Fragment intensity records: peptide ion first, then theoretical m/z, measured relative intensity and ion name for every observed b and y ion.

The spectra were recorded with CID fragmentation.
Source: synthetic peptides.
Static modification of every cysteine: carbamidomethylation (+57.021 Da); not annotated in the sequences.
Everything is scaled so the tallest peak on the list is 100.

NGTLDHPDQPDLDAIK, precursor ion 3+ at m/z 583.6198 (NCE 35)
Mz 978.428 | y 2 | ann b9+
Mz 899.483 | y 5 | ann y8+
Mz 817.905 | y 18 | ann y15++
Mz 789.394 | y 43 | ann y14++
Mz 771.425 | y 40 | ann y7+
Mz 738.870 | y 100 | ann y13++
Mz 682.328 | y 18 | ann y12++
Mz 674.372 | y 10 | ann y6+
Mz 624.815 | y 5 | ann y11++
Mz 559.345 | y 8 | ann y5+
Mz 556.285 | y 20 | ann y10++
Mz 538.244 | y 5 | ann b10++
Mz 489.717 | y 8 | ann b9++
Mz 425.688 | y 2 | ann b8++
Mz 386.203 | y 27 | ann b4+
Mz 368.175 | y 2 | ann b7++
Mz 331.234 | y 5 | ann y3+
Mz 273.119 | y 5 | ann b3+

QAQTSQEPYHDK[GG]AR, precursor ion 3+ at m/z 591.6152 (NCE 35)
Mz 1000.496 | y 8 | ann y7+
Mz 903.443 | y 2 | ann y6+
Mz 822.890 | y 4 | ann y13++
Mz 799.863 | y 1 | ann b13++
Mz 787.371 | y 37 | ann y12++
Mz 764.345 | y 2 | ann b12++
Mz 740.380 | y 10 | ann y5+
Mz 723.342 | y 72 | ann y11++
Mz 672.818 | y 100 | ann y10++
Mz 643.276 | y 1 | ann b11++
Mz 629.302 | y 21 | ann y9++
Mz 603.321 | y 13 | ann y4+
Mz 585.762 | y 81 | ann b10++
Mz 565.273 | y 23 | ann y8++
Mz 516.241 | y 1 | ann b5+
Mz 500.752 | y 82 | ann y7++
Mz 488.294 | y 13 | ann y3+
Mz 452.225 | y 1 | ann y6++
Mz 429.209 | y 2 | ann b4+
Mz 370.694 | y 18 | ann y5++
Mz 328.162 | y 2 | ann b3+
Mz 246.156 | y 1 | ann y2+
Mz 200.103 | y 3 | ann b2+

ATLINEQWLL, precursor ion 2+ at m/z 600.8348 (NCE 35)
Mz 1069.568 | y 40 | ann b9+
Mz 956.484 | y 100 | ann b8+
Mz 915.493 | y 5 | ann y7+
Mz 802.409 | y 43 | ann y6+
Mz 770.404 | y 45 | ann b7+
Mz 688.366 | y 12 | ann y5+
Mz 642.346 | y 25 | ann b6+
Mz 559.324 | y 45 | ann y4+
Mz 513.303 | y 20 | ann b5+
Mz 431.265 | y 30 | ann y3+
Mz 399.260 | y 30 | ann b4+
Mz 286.176 | y 5 | ann b3+
Mz 245.186 | y 15 | ann y2+

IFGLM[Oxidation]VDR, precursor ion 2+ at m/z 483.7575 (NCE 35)
Mz 853.424 | y 8 | ann y7+
Mz 792.396 | y 3 | ann b7+
Mz 706.355 | y 100 | ann y6+
Mz 677.369 | y 2 | ann b6+
Mz 649.334 | y 4 | ann y5+
Mz 578.301 | y 2 | ann b5+
Mz 536.250 | y 12 | ann y4+
Mz 431.265 | y 4 | ann b4+
Mz 427.215 | y 23 | ann y7++
Mz 389.214 | y 4 | ann y3+
Mz 353.681 | y 3 | ann y6++
Mz 318.181 | y 5 | ann b3+
Mz 290.146 | y 2 | ann y2+
Mz 261.160 | y 21 | ann b2+
Mz 175.119 | y 2 | ann y1+

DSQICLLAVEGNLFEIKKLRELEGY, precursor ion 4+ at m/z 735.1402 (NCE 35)
Mz 1167.657 | y 2 | ann y20++
Mz 1111.115 | y 6 | ann y19++
Mz 1054.573 | y 16 | ann y18++
Mz 1019.054 | y 16 | ann y17++
Mz 969.520 | y 23 | ann y16++
Mz 904.999 | y 23 | ann y15++
Mz 901.445 | y 4 | ann b8+
Mz 876.488 | y 3 | ann y14++
Mz 832.117 | y 100 | ann y21+++
Mz 830.408 | y 2 | ann b7+
Mz 778.774 | y 3 | ann y20+++
Mz 762.925 | y 3 | ann y12++
Mz 741.079 | y 1 | ann y19+++
Mz 717.324 | y 3 | ann b6+
Mz 703.384 | y 15 | ann y18+++
Mz 646.683 | y 3 | ann y16+++
Mz 624.869 | y 1 | ann y10++
Mz 604.240 | y 1 | ann b5+
Mz 444.209 | y 2 | ann b4+
Mz 331.125 | y 2 | ann b3+

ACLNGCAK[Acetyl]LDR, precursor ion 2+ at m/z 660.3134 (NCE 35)
Mz 1145.508 | y 16 | ann b10+
Mz 1088.552 | y 60 | ann y9+
Mz 1030.481 | y 19 | ann b9+
Mz 975.468 | y 100 | ann y8+
Mz 917.397 | y 20 | ann b8+
Mz 861.425 | y 81 | ann y7+
Mz 804.403 | y 27 | ann y6+
Mz 747.291 | y 9 | ann b7+
Mz 676.254 | y 4 | ann b6+
Mz 644.373 | y 42 | ann y5+
Mz 624.795 | y 28 | ann y10++
Mz 573.336 | y 36 | ann y4+
Mz 544.779 | y 27 | ann y9++
Mz 516.224 | y 12 | ann b5+
Mz 488.237 | y 4 | ann y8++
Mz 459.202 | y 18 | ann b4+
Mz 431.216 | y 3 | ann y7++
Mz 403.230 | y 47 | ann y3+
Mz 402.705 | y 2 | ann y6++
Mz 345.159 | y 19 | ann b3+
Mz 290.146 | y 23 | ann y2+
Mz 232.075 | y 28 | ann b2+

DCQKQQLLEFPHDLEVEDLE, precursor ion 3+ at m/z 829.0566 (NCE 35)
Mz 1290.615 | y 2 | ann b10+
Mz 1195.548 | y 1 | ann y10+
Mz 1169.555 | y 27 | ann b19++
Mz 1143.546 | y 2 | ann b9+
Mz 1113.013 | y 100 | ann b18++
Mz 1055.499 | y 25 | ann b17++
Mz 990.978 | y 46 | ann b16++
Mz 941.444 | y 19 | ann b15++
Mz 876.922 | y 5 | ann b14++
Mz 820.380 | y 4 | ann b13++
Mz 792.875 | y 1 | ann y13++
Mz 736.333 | y 1 | ann y12++
Mz 733.325 | y 1 | ann y6+
Mz 671.812 | y 2 | ann y11++
Mz 645.811 | y 2 | ann b10++
Mz 604.282 | y 2 | ann y5+
Mz 572.277 | y 4 | ann b9++
Mz 507.755 | y 2 | ann b8++
Mz 505.214 | y 4 | ann y4+
Mz 376.171 | y 2 | ann y3+
Mz 261.145 | y 1 | ann y2+